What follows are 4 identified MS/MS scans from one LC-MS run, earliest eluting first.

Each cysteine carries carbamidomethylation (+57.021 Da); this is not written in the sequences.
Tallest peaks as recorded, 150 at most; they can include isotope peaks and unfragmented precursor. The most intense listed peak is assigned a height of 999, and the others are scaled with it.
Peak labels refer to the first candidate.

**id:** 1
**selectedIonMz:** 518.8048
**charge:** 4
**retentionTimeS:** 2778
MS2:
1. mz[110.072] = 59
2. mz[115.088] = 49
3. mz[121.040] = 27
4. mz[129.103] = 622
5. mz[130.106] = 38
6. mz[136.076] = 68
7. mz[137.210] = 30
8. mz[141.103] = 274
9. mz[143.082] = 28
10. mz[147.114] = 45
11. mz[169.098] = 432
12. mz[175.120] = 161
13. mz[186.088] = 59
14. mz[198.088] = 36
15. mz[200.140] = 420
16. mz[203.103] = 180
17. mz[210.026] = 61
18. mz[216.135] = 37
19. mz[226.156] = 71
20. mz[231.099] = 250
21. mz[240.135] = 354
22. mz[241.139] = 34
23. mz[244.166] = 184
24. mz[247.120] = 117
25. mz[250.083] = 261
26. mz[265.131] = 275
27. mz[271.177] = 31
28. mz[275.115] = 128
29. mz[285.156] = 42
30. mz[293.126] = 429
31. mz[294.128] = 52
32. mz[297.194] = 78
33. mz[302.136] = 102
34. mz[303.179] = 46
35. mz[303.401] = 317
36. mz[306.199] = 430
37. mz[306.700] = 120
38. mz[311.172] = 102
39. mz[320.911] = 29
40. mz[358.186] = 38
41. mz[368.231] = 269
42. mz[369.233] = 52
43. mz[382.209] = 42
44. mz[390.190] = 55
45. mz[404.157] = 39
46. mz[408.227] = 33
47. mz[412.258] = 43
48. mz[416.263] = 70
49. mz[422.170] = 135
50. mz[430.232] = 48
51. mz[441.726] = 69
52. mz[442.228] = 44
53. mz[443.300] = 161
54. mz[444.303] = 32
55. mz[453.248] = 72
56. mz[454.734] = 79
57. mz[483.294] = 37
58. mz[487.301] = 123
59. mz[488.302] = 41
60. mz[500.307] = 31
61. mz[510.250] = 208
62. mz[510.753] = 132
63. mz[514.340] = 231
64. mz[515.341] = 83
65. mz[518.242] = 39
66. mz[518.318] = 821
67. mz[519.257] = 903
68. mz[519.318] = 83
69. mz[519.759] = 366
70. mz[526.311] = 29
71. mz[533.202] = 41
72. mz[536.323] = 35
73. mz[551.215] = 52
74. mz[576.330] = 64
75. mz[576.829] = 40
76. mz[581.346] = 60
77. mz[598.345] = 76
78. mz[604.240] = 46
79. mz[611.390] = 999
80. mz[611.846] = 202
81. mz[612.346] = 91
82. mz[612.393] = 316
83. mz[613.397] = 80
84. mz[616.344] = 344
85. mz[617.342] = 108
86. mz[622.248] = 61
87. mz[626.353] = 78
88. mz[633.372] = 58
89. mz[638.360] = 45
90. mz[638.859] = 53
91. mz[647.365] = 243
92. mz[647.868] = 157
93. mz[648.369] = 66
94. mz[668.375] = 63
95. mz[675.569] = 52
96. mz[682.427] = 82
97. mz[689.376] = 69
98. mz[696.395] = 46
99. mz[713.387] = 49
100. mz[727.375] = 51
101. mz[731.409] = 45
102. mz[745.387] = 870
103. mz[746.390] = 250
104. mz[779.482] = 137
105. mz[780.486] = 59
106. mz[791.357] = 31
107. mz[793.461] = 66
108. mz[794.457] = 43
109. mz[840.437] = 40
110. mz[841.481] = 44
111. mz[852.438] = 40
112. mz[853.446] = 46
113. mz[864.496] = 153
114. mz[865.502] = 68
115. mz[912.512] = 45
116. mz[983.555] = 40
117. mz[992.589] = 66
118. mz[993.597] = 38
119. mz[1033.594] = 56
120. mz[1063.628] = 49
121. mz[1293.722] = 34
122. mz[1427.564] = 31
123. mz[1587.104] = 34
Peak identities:
147.114	y_1
244.166	y_2
443.300	y_4
514.340	y_5
611.390	y_6
306.199	y_6++
682.427	y_7
779.482	y_8
992.589	y_11
1063.628	y_12
231.099	b_2
302.136	b_3
430.232	b_4
626.353	b_6
713.387	b_7
841.481	b_8
576.330	b_12++
611.846	b_13++
1293.722	b_14
647.365	b_14++
731.409	b_16++
129.103	y_1-H2O
226.156	y_2-H2O
638.360	b_14-H2O++
203.103	a_2
240.135	PAA internal
271.177	AAK internal
285.156	AAAA internal
297.194	AKP internal
311.172	PAAA internal
368.231	KPAA internal
382.209	PAAAA internal
408.227	PAPAA internal
412.258	KPVS internal
453.248	PAAAAA internal
536.323	PAPAAK internal
130.106	y_1-H2O 13C
241.139	PAA internal 13C
306.700	y_6++ 13C
369.233	KPAA internal 13C
444.303	y_4 13C
515.341	y_5 13C
576.829	b_12++ 13C
612.346	b_13++ 13C
612.393	y_6 13C
613.397	y_6 13C2
638.859	b_14-H2O++ 13C
647.868	b_14++ 13C
648.369	b_14++ 13C2
780.486	y_8 13C
993.597	y_11 13C
Putative peptide: TEAKPVSKPAAAAAPAPAAKPK
Est. probability: 99%

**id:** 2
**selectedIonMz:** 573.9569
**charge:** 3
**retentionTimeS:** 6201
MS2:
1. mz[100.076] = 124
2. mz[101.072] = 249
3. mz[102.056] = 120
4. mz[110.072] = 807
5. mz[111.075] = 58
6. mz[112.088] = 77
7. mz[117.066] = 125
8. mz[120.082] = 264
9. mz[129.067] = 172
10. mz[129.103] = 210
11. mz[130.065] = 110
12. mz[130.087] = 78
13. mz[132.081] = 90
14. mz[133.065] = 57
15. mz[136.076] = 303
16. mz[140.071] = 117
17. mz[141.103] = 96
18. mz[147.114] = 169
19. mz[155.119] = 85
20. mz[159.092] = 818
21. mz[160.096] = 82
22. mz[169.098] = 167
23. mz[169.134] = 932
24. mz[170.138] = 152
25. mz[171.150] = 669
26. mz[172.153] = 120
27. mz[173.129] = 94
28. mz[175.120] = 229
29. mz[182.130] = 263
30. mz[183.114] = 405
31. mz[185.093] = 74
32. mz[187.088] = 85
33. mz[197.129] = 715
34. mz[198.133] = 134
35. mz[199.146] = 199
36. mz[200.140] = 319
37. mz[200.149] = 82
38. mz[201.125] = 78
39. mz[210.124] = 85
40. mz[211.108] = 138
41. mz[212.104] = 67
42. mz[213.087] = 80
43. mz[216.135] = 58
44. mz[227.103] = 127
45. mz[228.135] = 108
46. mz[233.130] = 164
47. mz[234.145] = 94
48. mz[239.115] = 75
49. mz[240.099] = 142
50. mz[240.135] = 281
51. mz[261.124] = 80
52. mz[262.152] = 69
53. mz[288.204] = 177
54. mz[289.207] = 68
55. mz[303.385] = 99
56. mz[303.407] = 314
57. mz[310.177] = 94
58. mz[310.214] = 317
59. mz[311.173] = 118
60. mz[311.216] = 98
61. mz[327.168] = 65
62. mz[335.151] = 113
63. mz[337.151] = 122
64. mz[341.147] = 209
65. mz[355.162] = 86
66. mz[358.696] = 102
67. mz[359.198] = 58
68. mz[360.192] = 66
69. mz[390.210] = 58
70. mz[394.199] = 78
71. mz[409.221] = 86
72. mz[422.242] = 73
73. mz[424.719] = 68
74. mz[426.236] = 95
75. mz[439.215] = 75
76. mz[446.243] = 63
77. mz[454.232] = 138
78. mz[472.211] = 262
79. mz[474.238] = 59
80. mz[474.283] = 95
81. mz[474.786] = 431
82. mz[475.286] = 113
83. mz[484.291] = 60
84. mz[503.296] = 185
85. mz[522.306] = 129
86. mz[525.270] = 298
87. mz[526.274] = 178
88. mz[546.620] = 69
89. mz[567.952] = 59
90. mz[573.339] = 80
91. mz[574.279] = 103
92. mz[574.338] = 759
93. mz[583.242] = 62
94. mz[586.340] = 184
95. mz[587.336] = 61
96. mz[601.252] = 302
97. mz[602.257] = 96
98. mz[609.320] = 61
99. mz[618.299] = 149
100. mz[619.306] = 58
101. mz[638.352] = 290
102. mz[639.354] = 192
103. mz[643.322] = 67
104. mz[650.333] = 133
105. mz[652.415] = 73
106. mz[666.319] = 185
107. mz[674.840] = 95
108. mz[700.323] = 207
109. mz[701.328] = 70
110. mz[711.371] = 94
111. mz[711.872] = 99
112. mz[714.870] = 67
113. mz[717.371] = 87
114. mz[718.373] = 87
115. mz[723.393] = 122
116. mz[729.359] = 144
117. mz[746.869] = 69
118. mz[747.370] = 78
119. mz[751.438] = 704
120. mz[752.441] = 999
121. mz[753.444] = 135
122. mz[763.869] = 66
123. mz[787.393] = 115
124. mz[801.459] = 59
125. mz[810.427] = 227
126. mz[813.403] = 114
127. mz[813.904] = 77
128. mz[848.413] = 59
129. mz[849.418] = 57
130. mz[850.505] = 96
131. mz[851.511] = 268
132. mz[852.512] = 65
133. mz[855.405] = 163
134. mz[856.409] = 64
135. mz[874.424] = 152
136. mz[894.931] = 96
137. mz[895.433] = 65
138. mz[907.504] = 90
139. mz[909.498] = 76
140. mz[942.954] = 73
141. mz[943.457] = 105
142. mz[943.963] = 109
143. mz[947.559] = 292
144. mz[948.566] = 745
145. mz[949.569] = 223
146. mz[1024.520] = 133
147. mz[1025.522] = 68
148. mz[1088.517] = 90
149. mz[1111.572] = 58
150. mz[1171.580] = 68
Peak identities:
175.120	y_1
262.152	y_2
390.210	y_3
503.296	y_4
650.333	y_5
787.393	y_6
394.199	y_6++
874.424	y_7
1088.517	y_9
618.299	y_10++
674.840	y_11++
746.869	y_13++
228.135	b_2
747.370	b_7
723.393	y_6-CH4SO
810.427	y_7-CH4SO
909.498	y_8-CH4SO
1024.520	y_9-CH4SO
714.870	y_13-CH4SO++
210.124	b_2-H2O
211.108	b_2-NH3
355.162	b_4-NH3
729.359	b_7-H2O
101.072	a_1
200.140	a_2
567.952	prec-H2O+++
110.072	imm(H)
112.088	imm(R-NH3)
120.082	imm(F)
111.075	imm(H) 13C
1025.522	y_9-CH4SO 13C
Putative peptide: QVGSIFDVSHM[Oxidation]LQSR
Est. probability: 99%
Likely also present: VVPVLLGSAYK, charge 2, m/z 573.35; its peaks: y_1 147.114, b_2 199.146, y_2 310.177, y_5 525.270, y_6 638.352, y_7 751.438, y_8 850.505, y_9 947.559

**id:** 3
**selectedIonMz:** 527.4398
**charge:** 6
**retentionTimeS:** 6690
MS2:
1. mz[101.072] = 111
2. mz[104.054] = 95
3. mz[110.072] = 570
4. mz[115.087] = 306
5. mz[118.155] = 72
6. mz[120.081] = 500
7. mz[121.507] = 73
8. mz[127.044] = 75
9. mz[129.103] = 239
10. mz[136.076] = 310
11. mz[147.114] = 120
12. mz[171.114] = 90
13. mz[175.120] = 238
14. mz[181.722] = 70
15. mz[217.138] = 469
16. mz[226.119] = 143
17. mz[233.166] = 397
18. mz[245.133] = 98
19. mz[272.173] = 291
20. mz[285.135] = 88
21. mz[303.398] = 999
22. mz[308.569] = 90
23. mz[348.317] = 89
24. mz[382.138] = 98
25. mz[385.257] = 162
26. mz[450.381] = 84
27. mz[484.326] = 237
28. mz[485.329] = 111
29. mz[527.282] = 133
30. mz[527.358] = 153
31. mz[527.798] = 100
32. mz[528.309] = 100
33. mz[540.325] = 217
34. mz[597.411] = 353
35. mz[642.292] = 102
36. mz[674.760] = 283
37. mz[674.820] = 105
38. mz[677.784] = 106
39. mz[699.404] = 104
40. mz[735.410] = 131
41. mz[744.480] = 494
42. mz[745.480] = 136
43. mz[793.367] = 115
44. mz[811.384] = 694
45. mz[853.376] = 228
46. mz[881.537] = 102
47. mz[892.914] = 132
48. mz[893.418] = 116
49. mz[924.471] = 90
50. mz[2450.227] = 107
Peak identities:
175.120	y_1
272.173	y_2
385.257	y_3
484.326	y_4
597.411	y_5
744.480	y_6
881.537	y_7
540.325	y_9++
642.292	b_5
892.914	b_15++
233.166	a_2
171.114	VA internal
226.119	PQ internal
285.135	FH internal
382.138	HED internal
101.072	imm(Q)
110.072	imm(H)
120.081	imm(F)
485.329	y_4 13C
745.480	y_6 13C
893.418	b_15++ 13C
Putative peptide: FIHEDDKCVAFHDVAPQAPTHFLVIPR
Est. probability: 90%

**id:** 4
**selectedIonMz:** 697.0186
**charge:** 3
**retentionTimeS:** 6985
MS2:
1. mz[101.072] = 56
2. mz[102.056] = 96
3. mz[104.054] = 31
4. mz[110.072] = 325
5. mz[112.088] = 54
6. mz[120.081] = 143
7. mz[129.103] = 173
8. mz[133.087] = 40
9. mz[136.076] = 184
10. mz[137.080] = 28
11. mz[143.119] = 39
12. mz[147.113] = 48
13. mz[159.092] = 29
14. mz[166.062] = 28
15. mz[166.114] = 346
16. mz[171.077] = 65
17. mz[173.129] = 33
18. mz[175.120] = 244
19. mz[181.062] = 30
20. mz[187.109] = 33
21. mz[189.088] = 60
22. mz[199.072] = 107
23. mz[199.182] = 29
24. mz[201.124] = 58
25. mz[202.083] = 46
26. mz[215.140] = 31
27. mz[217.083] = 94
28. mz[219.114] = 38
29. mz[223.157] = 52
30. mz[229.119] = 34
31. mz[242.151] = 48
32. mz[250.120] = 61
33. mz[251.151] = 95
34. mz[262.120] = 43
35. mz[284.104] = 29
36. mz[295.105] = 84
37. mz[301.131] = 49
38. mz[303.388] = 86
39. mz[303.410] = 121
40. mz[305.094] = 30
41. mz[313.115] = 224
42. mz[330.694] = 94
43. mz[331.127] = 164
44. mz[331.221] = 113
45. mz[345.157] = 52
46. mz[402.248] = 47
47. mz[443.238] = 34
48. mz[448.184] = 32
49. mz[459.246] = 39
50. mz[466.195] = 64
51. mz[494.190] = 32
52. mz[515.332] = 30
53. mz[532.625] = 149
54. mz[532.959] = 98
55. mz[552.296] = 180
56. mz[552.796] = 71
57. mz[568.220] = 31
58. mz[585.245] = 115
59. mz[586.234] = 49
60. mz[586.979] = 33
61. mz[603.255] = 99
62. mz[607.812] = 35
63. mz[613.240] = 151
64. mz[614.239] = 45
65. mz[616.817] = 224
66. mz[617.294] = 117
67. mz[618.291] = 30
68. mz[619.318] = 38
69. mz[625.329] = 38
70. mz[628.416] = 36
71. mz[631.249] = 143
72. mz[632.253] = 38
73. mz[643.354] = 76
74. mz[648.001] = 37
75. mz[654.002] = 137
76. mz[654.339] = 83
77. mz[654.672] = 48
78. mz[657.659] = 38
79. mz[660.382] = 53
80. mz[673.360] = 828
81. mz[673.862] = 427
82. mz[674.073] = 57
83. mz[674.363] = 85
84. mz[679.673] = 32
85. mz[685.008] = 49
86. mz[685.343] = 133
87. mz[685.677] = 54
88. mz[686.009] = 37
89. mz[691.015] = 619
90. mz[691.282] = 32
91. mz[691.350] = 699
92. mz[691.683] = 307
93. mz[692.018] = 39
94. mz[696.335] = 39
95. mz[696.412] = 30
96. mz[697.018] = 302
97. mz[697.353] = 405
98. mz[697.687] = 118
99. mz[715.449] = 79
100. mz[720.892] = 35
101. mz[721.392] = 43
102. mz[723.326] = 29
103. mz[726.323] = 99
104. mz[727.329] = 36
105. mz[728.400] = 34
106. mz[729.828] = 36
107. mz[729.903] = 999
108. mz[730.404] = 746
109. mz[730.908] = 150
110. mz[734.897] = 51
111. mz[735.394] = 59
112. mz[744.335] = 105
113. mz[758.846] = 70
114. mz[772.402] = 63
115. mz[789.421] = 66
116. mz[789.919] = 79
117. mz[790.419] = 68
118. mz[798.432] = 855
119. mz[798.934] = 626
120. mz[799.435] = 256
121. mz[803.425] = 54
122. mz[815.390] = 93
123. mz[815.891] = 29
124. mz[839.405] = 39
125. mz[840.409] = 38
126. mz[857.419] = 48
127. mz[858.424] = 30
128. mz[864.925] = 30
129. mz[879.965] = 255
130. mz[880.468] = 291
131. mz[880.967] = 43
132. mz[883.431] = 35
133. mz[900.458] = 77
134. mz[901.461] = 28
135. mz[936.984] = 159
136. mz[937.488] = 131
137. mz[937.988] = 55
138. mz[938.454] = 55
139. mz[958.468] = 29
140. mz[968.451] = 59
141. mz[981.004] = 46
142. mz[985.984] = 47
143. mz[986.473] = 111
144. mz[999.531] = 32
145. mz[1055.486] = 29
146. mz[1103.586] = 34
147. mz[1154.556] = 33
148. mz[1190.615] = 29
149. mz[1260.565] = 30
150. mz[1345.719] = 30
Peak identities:
175.120	y_1
331.221	y_2
166.114	y_2++
660.382	y_5
330.694	y_5++
789.421	y_6
459.246	y_7++
1103.586	y_9
552.296	y_9++
616.817	y_10++
1345.719	y_11
673.360	y_11++
729.903	y_12++
798.432	y_13++
879.965	y_14++
586.979	y_14+++
936.984	y_15++
654.002	y_16+++
217.083	b_2
331.127	b_3
494.190	b_4
631.249	b_5
744.335	b_6
857.419	b_7
758.846	b_13++
815.390	b_14++
443.238	y_3-NH3
643.354	y_5-NH3
772.402	y_6-NH3
900.458	y_7-NH3
999.531	y_8-NH3
607.812	y_10-H2O++
720.892	y_12-H2O++
721.392	y_12-NH3++
789.919	y_13-NH3++
199.072	b_2-H2O
313.115	b_3-H2O
613.240	b_5-H2O
726.323	b_6-H2O
839.405	b_7-H2O
968.451	b_8-H2O
1055.486	b_9-H2O
1154.556	b_10-H2O
102.056	a_1
189.088	a_2
466.195	a_4
603.255	a_5
691.015	prec-H2O+++
697.018	prec+++
173.129	SL-CO internal
187.109	SV internal
201.124	SL internal
202.083	SN internal
223.157	HL-CO internal
251.151	HL internal
301.131	YH internal
101.072	imm(Q)
110.072	imm(H)
112.088	imm(R-NH3)
136.076	imm(Y)
137.080	imm(Y) 13C
552.796	y_9++ 13C
614.239	b_5-H2O 13C
632.253	b_5 13C
654.339	y_16+++ 13C
654.672	y_16+++ 13C2
673.862	y_11++ 13C
674.363	y_11++ 13C2
691.350	prec-H2O+++ 13C
691.683	prec-H2O+++ 13C2
692.018	prec-H2O+++ 13C3
697.353	prec+++ 13C
697.687	prec+++ 13C2
727.329	b_6-H2O 13C
730.404	y_12++ 13C
730.908	y_12++ 13C2
790.419	y_13-NH3++ 13C
798.934	y_13++ 13C
799.435	y_13++ 13C2
815.891	b_14++ 13C
840.409	b_7-H2O 13C
858.424	b_7 13C
880.468	y_14++ 13C
880.967	y_14++ 13C2
901.461	y_7-NH3 13C
937.488	y_15++ 13C
937.988	y_15++ 13C2
Putative peptide: ESNYHLLESVQESLERR
Est. probability: 99%

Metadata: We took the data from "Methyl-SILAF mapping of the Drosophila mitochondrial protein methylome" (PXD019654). Taxonomy: Drosophila melanogaster. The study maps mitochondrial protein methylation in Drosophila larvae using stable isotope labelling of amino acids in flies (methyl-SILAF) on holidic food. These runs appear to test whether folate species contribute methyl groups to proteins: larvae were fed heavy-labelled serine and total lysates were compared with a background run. Larvae grown on holidic food with light or isotope-labelled serine; total larval proteins reduced, alkylated, trypsin-digested, desalted on C18; LC-MS/MS on Q Exactive HF. Digest: trypsin. The fragments were produced by HCD.